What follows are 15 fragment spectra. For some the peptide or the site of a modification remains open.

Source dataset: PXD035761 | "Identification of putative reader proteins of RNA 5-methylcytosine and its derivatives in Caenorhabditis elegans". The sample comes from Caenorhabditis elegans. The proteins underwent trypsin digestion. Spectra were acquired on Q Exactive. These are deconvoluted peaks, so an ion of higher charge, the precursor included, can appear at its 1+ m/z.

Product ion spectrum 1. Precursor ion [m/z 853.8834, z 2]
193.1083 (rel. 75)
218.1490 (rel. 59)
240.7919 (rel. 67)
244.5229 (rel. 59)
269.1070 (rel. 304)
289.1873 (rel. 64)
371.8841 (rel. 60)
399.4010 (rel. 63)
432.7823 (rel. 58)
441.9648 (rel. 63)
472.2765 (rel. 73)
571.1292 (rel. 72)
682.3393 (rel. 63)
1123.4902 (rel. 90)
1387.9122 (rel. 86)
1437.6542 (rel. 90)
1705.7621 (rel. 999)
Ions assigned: 218.1490 -> y2 | 269.1070 -> b2 | 289.1873 -> y3 | 682.3393 -> b6 | 1123.4902 -> y10 | 1437.6542 -> y13 | 1705.7621 -> parent
Interpretation: HMNSIVC[Carbamidomethyl]DTEETAAK picked at isotope +1 (highly likely)
PTMs: carbamidomethylation on C7
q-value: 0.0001

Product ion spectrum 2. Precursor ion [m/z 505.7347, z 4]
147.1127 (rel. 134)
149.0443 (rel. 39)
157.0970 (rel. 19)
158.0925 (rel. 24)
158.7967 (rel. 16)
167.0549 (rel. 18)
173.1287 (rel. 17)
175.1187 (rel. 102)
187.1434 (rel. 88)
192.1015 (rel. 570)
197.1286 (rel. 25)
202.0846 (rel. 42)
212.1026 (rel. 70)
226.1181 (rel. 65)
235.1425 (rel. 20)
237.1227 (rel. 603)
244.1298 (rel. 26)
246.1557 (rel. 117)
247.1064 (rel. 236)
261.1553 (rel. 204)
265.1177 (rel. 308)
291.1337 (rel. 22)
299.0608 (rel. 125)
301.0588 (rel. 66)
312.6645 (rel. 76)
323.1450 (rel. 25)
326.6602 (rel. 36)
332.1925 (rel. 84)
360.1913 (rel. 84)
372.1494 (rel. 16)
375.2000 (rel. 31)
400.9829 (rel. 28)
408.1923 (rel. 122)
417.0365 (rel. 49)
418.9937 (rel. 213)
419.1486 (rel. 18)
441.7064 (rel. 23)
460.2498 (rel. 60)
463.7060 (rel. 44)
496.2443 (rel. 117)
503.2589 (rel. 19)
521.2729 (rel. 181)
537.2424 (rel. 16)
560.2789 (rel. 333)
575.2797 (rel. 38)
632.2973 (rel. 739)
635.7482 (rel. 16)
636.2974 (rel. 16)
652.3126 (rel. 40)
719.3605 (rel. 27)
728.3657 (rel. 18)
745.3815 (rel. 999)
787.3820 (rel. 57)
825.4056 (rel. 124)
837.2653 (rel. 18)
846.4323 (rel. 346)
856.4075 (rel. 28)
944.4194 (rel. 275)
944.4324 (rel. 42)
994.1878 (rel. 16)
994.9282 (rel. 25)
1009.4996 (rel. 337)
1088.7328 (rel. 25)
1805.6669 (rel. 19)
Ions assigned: 147.1127 -> y1 | 244.1298 -> y2-NH3 | 261.1553 -> y2 | 326.6602 -> b6++ | 408.1923 -> b7++ | 463.7060 -> b8-H2O++ | 503.2589 -> y4-H2O | 521.2729 -> y4 | 636.2974 -> y5 | 652.3126 -> b6 | 944.4194 -> b8
Interpretation: HRN[Deamidated]GSVYEPNQTDPYNK (highly likely)
PTMs: deamidation on N3
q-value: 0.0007

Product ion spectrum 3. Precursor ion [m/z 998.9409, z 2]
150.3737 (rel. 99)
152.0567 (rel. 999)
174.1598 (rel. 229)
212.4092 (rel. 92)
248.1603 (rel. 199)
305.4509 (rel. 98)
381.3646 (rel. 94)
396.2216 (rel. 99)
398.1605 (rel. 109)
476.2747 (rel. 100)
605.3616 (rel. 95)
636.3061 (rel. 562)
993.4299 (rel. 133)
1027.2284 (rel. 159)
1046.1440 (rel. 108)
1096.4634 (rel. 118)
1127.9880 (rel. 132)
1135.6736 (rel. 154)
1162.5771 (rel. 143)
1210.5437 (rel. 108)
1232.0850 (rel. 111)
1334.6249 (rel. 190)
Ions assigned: 248.1603 -> y2 | 476.2747 -> y4 | 636.3061 -> y5 | 1162.5771 -> y10 | 1334.6249 -> y12
Interpretation: GTAGEDMGDGQELVC[Carbamidomethyl]IDTK picked at isotope +1 (highly likely)
PTMs: carbamidomethylation on C15
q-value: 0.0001

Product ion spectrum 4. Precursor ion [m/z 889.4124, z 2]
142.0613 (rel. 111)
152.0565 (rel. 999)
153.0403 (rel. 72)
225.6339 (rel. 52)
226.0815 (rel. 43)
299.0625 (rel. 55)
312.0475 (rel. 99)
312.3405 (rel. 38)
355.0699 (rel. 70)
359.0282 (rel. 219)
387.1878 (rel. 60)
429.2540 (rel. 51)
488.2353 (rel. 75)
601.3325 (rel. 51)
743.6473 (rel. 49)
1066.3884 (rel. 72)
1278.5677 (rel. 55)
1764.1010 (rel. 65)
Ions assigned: 387.1878 -> b4 | 488.2353 -> y4 | 1066.3884 -> y9 | 1278.5677 -> y11
Interpretation: ESVAIIVSDESC[Carbamidomethyl]PN[Deamidated]EK (more likely than not)

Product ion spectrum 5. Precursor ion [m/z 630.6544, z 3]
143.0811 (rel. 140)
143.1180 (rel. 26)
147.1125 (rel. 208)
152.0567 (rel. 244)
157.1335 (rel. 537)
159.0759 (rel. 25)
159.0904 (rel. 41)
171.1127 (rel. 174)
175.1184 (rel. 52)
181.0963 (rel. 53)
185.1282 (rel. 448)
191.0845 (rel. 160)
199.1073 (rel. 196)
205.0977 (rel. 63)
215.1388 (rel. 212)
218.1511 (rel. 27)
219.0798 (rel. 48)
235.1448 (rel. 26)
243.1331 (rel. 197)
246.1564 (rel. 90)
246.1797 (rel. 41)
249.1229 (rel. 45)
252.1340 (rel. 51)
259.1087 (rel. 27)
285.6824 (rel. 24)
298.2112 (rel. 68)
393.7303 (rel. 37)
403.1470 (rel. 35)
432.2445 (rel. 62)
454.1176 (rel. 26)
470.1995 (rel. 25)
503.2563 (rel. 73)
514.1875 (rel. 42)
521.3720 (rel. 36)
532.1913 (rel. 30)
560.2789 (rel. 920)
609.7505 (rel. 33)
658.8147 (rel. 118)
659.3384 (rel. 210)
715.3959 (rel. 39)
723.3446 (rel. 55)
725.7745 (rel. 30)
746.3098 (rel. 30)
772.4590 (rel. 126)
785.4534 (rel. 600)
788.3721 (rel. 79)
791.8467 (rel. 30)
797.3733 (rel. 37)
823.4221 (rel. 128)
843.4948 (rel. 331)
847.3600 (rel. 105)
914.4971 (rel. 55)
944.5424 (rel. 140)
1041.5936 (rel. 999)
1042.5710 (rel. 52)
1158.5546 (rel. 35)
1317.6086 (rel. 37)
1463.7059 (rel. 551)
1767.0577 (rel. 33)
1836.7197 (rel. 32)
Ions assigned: 147.1125 -> y1 | 157.1335 -> a2 | 185.1282 -> b2 | 246.1797 -> y2 | 298.2112 -> b3 | 403.1470 -> internal GTDE | 432.2445 -> y4 | 658.8147 -> y12++ | 723.3446 -> y13-H2O++ | 785.4534 -> y7 | 788.3721 -> y14-NH3++ | 914.4971 -> y8 | 1158.5546 -> y10 | 1463.7059 -> y13
Interpretation: ALLEFGTDEEPAK[Carbamidomethyl]GEVK (more likely than not); else ALLEFGTDEEPAKGE[Carbamidomethyl]VK (less likely)
These differ only in where the modification sits.

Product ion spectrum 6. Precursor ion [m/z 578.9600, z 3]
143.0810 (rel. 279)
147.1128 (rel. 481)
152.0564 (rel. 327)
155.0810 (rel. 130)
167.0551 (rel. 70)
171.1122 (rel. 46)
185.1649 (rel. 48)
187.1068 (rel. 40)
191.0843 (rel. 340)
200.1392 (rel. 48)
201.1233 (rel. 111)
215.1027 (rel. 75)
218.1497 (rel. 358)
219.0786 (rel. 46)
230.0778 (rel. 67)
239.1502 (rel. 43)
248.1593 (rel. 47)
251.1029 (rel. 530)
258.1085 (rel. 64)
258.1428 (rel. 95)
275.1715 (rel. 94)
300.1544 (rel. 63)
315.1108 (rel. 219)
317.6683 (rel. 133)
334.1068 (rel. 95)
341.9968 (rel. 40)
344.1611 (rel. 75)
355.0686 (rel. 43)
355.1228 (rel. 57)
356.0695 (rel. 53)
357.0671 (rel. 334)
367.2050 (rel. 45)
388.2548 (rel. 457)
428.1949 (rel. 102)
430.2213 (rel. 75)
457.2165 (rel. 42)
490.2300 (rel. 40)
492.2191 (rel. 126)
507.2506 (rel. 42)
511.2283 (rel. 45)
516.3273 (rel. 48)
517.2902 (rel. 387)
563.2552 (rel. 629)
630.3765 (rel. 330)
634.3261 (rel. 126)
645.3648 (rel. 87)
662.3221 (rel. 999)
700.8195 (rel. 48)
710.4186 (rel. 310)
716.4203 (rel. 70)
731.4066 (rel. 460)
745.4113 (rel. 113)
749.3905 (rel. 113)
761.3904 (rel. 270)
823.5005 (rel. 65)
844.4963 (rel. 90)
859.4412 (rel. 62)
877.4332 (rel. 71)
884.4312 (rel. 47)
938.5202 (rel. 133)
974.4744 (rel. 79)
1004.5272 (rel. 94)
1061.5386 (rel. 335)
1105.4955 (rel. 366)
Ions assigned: 147.1128 -> y1 | 171.1122 -> internal AV | 187.1068 -> internal VD-CO | 200.1392 -> y2-H2O | 201.1233 -> y2-NH3 | 215.1027 -> internal VD | 218.1497 -> y2 | 230.0778 -> internal DN | 258.1428 -> internal GVT | 300.1544 -> internal LEG | 388.2548 -> y4 | 430.2213 -> y8++ | 492.2191 -> b5 | 517.2902 -> y5 | 563.2552 -> b6 | 630.3765 -> y6 | 634.3261 -> a7 | 662.3221 -> b7 | 745.4113 -> y7 | 761.3904 -> b8 | 859.4412 -> y8 | 974.4744 -> y9 | 1105.4955 -> b11
Interpretation: N[Ammonia-loss]GVTHAVVDNDLEGIAK (more likely than not)

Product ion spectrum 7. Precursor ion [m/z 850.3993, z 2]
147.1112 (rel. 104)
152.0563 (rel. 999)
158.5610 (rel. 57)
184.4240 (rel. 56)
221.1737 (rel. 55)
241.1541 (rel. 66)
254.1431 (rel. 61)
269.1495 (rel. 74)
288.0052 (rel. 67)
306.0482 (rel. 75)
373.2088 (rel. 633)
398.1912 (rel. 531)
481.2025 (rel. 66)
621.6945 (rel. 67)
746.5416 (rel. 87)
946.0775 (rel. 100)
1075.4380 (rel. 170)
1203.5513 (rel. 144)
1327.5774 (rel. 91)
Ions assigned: 147.1112 -> y1 | 241.1541 -> a2 | 269.1495 -> b2 | 373.2088 -> y3 | 398.1912 -> b3 | 1075.4380 -> y9 | 1203.5513 -> y10 | 1327.5774 -> b11
Interpretation: [Delta:H(2)C(2)]-IEEVKEEDEAEPEK (about even)

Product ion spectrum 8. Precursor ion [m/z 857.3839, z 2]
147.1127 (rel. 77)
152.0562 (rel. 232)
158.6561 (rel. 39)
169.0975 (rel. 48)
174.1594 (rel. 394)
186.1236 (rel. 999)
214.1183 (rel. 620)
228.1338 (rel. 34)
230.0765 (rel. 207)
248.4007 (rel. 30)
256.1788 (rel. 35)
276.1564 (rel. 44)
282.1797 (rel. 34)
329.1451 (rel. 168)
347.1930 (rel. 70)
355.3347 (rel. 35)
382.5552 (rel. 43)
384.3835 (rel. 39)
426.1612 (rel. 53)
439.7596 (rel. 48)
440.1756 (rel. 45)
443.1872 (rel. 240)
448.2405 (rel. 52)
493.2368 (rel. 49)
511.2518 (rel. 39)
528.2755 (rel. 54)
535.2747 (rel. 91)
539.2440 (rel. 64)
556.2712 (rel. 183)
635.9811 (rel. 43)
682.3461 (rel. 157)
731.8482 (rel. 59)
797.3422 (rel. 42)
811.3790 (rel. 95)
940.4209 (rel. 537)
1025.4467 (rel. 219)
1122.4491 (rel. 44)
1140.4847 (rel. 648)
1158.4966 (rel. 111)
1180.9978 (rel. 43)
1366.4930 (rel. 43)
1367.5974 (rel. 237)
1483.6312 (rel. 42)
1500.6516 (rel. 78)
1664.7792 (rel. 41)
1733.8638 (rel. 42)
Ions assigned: 147.1127 -> y1 | 186.1236 -> a2 | 214.1183 -> b2 | 228.1338 -> internal NI | 230.0765 -> internal DN | 276.1564 -> y2 | 329.1451 -> b3 | 347.1930 -> y3 | 426.1612 -> b4-NH3 | 443.1872 -> b4 | 448.2405 -> y4 | 528.2755 -> a5 | 535.2747 -> y5 | 539.2440 -> b5-NH3 | 556.2712 -> b5 | 682.3461 -> y6 | 811.3790 -> y7 | 940.4209 -> y8 | 1140.4847 -> y9-H2O | 1158.4966 -> y9 | 1367.5974 -> b11 | 1483.6312 -> y12-NH3 | 1500.6516 -> y12
Interpretation: NVDNIW[Dioxidation]EEFSTAEK (highly likely)
PTMs: dioxidation on W6
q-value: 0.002

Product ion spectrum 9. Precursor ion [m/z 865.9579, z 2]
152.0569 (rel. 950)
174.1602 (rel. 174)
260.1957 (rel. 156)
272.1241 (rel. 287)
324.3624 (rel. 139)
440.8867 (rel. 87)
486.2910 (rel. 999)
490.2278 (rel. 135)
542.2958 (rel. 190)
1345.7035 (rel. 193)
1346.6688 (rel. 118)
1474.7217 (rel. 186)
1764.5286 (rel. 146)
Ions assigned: 260.1957 -> y2 | 272.1241 -> b3 | 486.2910 -> y4 | 1345.7035 -> y12
Interpretation: GDVIGC[Carbamidomethyl]SIDLTIPEIK picked at isotope +1 (highly likely)
PTMs: carbamidomethylation on C6
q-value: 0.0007

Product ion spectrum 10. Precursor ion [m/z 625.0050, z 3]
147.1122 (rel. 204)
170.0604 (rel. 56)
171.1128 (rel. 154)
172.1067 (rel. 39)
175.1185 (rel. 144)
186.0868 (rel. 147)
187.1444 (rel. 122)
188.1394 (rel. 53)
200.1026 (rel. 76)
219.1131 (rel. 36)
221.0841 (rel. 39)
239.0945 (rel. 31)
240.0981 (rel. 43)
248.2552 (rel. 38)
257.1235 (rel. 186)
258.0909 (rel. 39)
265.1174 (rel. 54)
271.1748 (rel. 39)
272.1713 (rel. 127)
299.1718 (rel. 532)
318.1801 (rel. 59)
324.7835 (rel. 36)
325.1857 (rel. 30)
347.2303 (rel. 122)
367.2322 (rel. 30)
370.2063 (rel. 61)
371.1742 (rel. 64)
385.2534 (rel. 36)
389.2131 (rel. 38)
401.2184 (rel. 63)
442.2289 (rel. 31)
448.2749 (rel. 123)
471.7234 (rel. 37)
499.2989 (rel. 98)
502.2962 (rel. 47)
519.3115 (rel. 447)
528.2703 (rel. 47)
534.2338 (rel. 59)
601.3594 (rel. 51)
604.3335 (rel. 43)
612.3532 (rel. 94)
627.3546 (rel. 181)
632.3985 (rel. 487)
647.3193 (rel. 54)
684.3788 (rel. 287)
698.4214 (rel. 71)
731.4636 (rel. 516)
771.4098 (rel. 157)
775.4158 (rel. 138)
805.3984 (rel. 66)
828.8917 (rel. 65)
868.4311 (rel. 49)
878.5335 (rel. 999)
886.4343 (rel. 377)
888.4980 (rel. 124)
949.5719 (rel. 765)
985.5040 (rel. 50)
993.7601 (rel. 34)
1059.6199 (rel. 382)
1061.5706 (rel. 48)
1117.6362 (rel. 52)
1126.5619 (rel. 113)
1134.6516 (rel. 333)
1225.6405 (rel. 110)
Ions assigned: 175.1185 -> y1 | 186.0868 -> internal GGA | 272.1713 -> y2 | 299.1718 -> internal ANL | 325.1857 -> internal NLP | 371.1742 -> internal LPC[Carbamidomethyl] | 385.2534 -> y3 | 499.2989 -> y4 | 534.2338 -> internal PC[Carbamidomethyl]IY | 612.3532 -> b5 | 627.3546 -> y6 | 647.3193 -> internal PC[Carbamidomethyl]IYL | 684.3788 -> y7 | 771.4098 -> y8 | 775.4158 -> b6 | 868.4311 -> y9-H2O | 886.4343 -> y9 | 888.4980 -> b7 | 985.5040 -> y10
Interpretation: KLPC[Carbamidomethyl]IYLVDSGGANLPR (almost certain)
PTMs: carbamidomethylation on C4
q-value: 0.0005

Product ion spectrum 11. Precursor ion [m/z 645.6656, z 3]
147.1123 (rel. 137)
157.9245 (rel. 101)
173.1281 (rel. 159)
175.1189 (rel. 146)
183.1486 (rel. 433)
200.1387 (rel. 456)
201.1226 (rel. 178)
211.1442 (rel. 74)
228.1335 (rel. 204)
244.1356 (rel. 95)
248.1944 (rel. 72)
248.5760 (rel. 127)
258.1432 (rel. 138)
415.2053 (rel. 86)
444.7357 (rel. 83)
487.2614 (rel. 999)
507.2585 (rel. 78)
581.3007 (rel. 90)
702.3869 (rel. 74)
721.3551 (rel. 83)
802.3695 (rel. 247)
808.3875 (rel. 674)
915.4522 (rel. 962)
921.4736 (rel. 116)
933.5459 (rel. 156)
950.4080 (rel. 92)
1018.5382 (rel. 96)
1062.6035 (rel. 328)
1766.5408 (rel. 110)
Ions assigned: 173.1281 -> internal LS-CO | 175.1189 -> y1 | 183.1486 -> internal LP-CO | 200.1387 -> internal NL-CO | 201.1226 -> internal LS | 211.1442 -> internal LP | 228.1335 -> internal NL | 244.1356 -> y5++ | 487.2614 -> y5 | 721.3551 -> y7 | 802.3695 -> b7 | 808.3875 -> y8 | 915.4522 -> b8 | 921.4736 -> y9 | 1018.5382 -> y10
Interpretation: SSNLRDELPLSSFPSGAR picked at isotope +2 (highly likely)
PTMs: none
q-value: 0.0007

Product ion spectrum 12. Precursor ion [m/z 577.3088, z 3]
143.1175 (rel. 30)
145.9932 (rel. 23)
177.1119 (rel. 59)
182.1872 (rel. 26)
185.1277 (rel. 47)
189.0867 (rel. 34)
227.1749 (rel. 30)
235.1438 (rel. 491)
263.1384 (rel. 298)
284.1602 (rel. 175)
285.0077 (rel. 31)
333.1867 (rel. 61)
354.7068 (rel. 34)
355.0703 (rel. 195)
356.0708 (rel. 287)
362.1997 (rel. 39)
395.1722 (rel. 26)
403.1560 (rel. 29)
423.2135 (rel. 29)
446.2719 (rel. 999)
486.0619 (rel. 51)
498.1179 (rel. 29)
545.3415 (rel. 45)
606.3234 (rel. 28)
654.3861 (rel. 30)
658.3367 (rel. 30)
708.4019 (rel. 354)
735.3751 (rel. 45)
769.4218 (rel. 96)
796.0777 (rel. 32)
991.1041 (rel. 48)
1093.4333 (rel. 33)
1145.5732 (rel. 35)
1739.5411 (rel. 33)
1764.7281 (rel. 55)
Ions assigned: 189.0867 -> b2 | 284.1602 -> b3-H2O | 654.3861 -> y6 | 658.3367 -> y12++ | 769.4218 -> y7 | 1145.5732 -> y10
Interpretation: STILAVDNFN[Deamidated]GISLHK (highly likely)
PTMs: deamidation on N10
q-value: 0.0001

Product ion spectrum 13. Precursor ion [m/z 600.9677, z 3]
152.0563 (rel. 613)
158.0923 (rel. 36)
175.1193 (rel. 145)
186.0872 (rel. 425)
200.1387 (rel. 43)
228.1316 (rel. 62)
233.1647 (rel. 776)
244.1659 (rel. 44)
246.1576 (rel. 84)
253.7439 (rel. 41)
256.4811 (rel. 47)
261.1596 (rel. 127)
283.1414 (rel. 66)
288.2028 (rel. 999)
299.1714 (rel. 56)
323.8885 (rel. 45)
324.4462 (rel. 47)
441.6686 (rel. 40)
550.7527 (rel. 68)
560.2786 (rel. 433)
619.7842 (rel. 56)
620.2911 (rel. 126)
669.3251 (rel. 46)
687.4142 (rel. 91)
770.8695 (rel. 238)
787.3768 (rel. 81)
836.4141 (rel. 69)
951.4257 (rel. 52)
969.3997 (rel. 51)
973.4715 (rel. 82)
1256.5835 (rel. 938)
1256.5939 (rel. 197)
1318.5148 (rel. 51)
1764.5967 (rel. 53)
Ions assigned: 158.0923 -> y1-NH3 | 175.1193 -> y1 | 186.0872 -> internal GQ | 233.1647 -> a2 | 261.1596 -> b2 | 288.2028 -> y2 | 299.1714 -> internal LGQ | 619.7842 -> y12-H2O++ | 620.2911 -> y12-NH3++ | 669.3251 -> y13-H2O++ | 770.8695 -> y15++ | 836.4141 -> y8 | 973.4715 -> y9 | 1256.5835 -> y12
Interpretation: FLGQVPADHTSGSTN[Deamidated]IR (highly likely)
PTMs: deamidation on N15
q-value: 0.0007

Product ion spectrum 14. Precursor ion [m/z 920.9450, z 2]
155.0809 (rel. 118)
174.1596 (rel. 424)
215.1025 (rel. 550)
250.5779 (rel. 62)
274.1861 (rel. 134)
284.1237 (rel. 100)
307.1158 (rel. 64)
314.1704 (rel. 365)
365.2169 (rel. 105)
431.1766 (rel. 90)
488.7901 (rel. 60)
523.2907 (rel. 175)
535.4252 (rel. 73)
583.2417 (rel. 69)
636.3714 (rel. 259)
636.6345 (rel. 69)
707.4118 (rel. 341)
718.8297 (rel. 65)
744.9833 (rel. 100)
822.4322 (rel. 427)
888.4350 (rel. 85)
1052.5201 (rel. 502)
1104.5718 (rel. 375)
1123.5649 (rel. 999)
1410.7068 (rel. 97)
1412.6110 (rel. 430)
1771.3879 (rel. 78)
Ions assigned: 155.0809 -> b2-H2O | 284.1237 -> b3-H2O | 365.2169 -> y3 | 431.1766 -> b4 | 523.2907 -> y5 | 636.3714 -> y6 | 707.4118 -> y7 | 822.4322 -> y8 | 1052.5201 -> y10 | 1123.5649 -> y11 | 1410.7068 -> y14
Interpretation: ATEESTVATEN[Deamidated]AISAFAK (highly likely)
PTMs: deamidation on N11
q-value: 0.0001

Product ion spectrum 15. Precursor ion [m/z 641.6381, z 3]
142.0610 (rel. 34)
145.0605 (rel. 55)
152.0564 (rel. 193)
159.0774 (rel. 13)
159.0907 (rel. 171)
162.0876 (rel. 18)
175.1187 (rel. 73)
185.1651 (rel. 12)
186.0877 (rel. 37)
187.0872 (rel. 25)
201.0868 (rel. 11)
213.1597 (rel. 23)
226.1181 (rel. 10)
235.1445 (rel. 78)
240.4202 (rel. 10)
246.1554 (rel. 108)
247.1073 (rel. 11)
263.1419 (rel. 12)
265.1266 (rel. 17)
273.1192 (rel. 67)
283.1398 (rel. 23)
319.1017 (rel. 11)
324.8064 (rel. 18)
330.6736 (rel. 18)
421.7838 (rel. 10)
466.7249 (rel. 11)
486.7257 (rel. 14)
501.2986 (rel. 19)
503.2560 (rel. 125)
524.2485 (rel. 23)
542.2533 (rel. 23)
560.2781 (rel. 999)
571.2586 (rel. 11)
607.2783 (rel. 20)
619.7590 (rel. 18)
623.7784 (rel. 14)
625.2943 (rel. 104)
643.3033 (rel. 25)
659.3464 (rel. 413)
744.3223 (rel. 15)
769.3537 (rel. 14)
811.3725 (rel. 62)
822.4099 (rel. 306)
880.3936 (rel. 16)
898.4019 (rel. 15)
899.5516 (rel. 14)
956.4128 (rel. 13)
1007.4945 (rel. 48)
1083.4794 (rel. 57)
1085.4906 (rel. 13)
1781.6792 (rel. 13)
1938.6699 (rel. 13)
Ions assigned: 145.0605 -> internal SG | 159.0774 -> internal SA | 159.0907 -> imm. W | 175.1187 -> y1 | 186.0877 -> b2 | 201.0868 -> internal AE | 246.1554 -> y2 | 265.1266 -> b3-H2O | 273.1192 -> internal SGQ | 283.1398 -> b3 | 503.2560 -> y5 | 524.2485 -> b6-H2O | 542.2533 -> b6 | 560.2781 -> y6 | 625.2943 -> b7-H2O | 643.3033 -> b7 | 659.3464 -> y7 | 811.3725 -> b8-H2O | 822.4099 -> y8 | 898.4019 -> b9-H2O | 956.4128 -> b10-NH3 | 1007.4945 -> y10 | 1083.4794 -> b11-H2O
Interpretation: NAPSATTWSGQYVGGAEAR (more likely than not)